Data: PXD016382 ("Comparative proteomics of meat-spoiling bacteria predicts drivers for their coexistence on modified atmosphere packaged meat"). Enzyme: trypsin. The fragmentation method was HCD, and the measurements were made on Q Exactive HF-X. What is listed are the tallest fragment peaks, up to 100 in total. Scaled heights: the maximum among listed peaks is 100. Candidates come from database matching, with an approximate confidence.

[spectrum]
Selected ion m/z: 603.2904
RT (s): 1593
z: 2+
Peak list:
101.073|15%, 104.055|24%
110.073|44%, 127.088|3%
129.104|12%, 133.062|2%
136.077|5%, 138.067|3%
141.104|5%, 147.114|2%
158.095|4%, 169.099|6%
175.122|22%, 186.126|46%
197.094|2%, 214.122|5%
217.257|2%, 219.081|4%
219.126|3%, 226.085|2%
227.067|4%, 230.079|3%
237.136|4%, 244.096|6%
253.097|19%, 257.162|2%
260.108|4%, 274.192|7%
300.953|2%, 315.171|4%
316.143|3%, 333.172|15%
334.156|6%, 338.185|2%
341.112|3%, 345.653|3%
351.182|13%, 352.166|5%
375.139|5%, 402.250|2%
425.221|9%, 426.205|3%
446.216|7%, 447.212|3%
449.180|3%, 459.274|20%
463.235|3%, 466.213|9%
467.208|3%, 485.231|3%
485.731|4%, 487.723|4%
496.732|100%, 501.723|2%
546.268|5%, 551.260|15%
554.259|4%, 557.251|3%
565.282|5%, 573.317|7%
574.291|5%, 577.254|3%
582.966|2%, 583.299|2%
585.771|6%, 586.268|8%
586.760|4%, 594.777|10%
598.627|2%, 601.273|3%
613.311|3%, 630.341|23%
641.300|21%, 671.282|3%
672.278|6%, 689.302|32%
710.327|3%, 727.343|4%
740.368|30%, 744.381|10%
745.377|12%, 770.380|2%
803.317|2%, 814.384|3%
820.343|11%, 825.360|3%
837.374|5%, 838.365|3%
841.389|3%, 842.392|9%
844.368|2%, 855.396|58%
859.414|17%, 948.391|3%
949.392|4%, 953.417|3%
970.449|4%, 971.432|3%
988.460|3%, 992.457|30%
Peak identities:
175.122	y1 +R
338.185	y2 +Y
425.221	y3 +S
554.259	y4 +E
641.300	y5 +S
740.368	y6 +V
855.396	y7 +D
992.457	y8 +H
496.732	y8(2+)
546.268	y9(2+) +V
214.122	b2 +NV
351.182	b3 +H
466.213	b4 +D
565.282	b5 +V
158.095	y1-NH3
838.365	y7-NH3
487.723	y8-H2O(2+)
197.094	b2-NH3
333.172	b3-H2O
334.156	b3-NH3
449.180	b4-NH3
186.126	a2
594.777	p-NH3(2+)
237.136	int(VH)
253.097	int(HD)
352.166	int(VHD)
110.073	imm(H)
136.077	imm(Y)
Call: NVHDVSESYR
Conf.: confident
Chemical formula: C50H76N16O19; Monoisotopic mass: 1204.5473 Da; Mass error: +15.7 ppm; Intensity explained: 54%; Cleavages seen: 9 of 9; Neutral mass: 1204.566 Da
Likely co-fragmented peptide: KGEMQDMQNNGNGQVR (3+, m/z 602.61): y2 274.192, b3 315.171, y3 402.250, b4 446.216, y4 459.274, y5 573.317, y6 630.341, b6 689.302, y7 744.381, b7 820.343